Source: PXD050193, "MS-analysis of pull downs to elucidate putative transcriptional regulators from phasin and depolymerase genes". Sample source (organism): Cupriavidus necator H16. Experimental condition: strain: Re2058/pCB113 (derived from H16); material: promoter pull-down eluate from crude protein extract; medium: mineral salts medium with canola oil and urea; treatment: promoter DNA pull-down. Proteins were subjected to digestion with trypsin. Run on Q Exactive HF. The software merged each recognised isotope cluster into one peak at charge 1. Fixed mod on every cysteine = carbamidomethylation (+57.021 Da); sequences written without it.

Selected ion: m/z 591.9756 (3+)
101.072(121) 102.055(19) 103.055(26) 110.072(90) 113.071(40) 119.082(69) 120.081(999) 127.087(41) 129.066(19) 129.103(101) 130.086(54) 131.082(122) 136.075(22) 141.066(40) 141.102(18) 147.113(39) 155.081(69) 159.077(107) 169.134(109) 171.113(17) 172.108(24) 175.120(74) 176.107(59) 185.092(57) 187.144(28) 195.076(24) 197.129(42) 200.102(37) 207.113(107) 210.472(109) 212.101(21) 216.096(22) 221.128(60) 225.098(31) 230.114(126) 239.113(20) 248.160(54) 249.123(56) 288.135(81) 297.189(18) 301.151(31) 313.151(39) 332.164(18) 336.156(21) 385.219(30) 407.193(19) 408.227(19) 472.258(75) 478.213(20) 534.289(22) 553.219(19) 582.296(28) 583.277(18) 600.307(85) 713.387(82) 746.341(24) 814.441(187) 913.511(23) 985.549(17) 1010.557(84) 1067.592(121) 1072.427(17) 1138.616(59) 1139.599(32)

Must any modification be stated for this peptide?
No modification to report.

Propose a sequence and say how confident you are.
ASFTTQAGPVTIQSHTK
Match confidence: confident
Runners-up: none

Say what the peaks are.
| m/z | ion |
|---|---|
| 101.072 | immonium Q |
| 110.072 | immonium H |
| 120.081 | immonium F |
| 127.087 | internal-GP-CO |
| 129.066 | internal-AG |
| 129.103 | y1-H2O |
| 130.086 | y1-NH3 |
| 131.082 | a2 |
| 141.066 | b2-H2O |
| 147.113 | y1 |
| 155.081 | internal-GP |
| 159.077 | b2 |
| 169.134 | internal-PV-CO |
| 172.108 | internal-QA-CO |
| 197.129 | internal-PV |
| 200.102 | internal-QA |
| 212.101 | internal-TQ-H2O |
| 216.096 | internal-QS |
| 221.128 | internal-FT-CO |
| 225.098 | internal-SH |
| 230.114 | internal-TQ |
| 239.113 | internal-HT |
| 248.160 | y2 |
| 249.123 | internal-FT |
| 288.135 | b3-H2O |
| 301.151 | internal-TQA |
| 336.156 | internal-SFT |
| 385.219 | y3 |
| 407.193 | b4 |
| 472.258 | y4 |
| 534.289 | y10(2+) |
| 582.296 | y5-H2O |
| 583.277 | y5-NH3 |
| 600.307 | y5 |
| 713.387 | y6 |
| 746.341 | b8-H2O |
| 814.441 | y7 |
| 913.511 | y8 |
| 1010.557 | y9 |
| 1067.592 | y10 |
| 1138.616 | y11 |

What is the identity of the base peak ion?
mz=120.081; ion=immonium F; description=the immonium ion of phenylalanine